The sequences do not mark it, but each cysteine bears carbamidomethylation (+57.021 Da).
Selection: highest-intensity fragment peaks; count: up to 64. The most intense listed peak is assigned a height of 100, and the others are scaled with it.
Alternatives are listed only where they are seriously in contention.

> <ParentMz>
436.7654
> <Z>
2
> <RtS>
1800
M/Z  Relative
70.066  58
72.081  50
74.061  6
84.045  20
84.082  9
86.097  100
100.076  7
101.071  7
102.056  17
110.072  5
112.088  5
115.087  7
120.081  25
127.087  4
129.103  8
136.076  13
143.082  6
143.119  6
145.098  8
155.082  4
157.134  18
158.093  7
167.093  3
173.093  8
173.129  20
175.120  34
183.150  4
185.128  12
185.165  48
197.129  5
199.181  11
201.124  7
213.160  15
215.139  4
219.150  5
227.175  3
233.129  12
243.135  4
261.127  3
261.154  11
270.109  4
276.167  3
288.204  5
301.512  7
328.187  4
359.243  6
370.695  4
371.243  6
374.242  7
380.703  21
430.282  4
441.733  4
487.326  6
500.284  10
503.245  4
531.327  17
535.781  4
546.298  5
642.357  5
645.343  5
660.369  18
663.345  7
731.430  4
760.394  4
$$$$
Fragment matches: 72.081 is V immonium, 74.061 is T immonium, 84.045 is E-H2O immonium, 86.097 is L/I immonium, 102.056 is E immonium, 112.088 is R-NH3 immonium, 115.087 is internal AA-CO, 143.082 is internal AA, 145.098 is internal TA-CO, 155.082 is internal TA-H2O, 157.134 is internal AL-CO, 158.093 is y1-NH3, 173.093 is internal TA, 175.120 is y1, 185.128 is internal AL, 185.165 is a2, 213.160 is b2, 215.139 is internal LE-CO, 243.135 is internal LE, 288.204 is y2, 359.243 is y3, 430.282 is y4, 531.327 is y5, 642.357 is y6-H2O, 660.369 is y6
Candidates, best first:
1. VLETAALR - 99%
Modifications: none | Formula: C38H69N11O12 | Monoisotopic mass: 871.5127 Da | Precursor error: +4.0 ppm | Bond coverage: 6 of 7 | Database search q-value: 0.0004

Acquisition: The biological source of the sample is Streptomyces peucetius subsp. caesius. The peptides result from digestion with trypsin. Setup: Q Exactive HF, HCD.